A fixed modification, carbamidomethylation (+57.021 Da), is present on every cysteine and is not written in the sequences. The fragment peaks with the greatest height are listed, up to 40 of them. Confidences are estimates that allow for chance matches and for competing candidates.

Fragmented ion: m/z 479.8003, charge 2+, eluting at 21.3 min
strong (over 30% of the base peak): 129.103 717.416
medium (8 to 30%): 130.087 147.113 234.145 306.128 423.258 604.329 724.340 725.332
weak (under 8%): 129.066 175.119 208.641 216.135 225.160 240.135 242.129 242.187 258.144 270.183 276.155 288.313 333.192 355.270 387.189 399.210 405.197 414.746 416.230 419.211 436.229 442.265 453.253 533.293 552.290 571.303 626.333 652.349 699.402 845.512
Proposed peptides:
#1 LKIAKEEK (prob. 99%)
Mods: none
Chemical formula: C43H79N11O13
Mass error: +0.2 ppm
Backbone bonds with an ion: 7 of 7
Source protein: CCA tRNA nucleotidyltransferase 1, mitochondrial (TRNT1, Q96Q11)
Residues: 313-320
Measured neutral mass: 957.586 Da
Residues whose order the peaks leave open: none
Fragment matches: y1 at 147.11; y2 at 276.16; y3 at 405.20; y4 at 533.29; y5 at 604.33; y6 at 717.42; y7 at 845.51; y7 2+ at 423.26; b2 at 242.19; b3 at 355.27; y1-H2O at 129.10; y1-NH3 at 130.09; y2-H2O at 258.14; y3-H2O at 387.19; y6-H2O at 699.40; y7-NH3 2+ at 414.75; b2-NH3 at 225.16; internal IAKE at 442.27

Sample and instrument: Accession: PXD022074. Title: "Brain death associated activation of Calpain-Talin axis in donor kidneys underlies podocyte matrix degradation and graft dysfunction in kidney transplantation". In terms of species, the sample is from Homo sapiens. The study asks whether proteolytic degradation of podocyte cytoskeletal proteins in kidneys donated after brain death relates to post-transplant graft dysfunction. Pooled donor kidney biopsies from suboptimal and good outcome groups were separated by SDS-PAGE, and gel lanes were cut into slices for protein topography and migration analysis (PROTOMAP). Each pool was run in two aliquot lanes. Sample details: run type: fraction series; material: kidney cortex biopsy, pooled; fraction: gel slice 14. Cleavage enzyme: trypsin. The mass spectrometer used for acquisition was Q Exactive HF.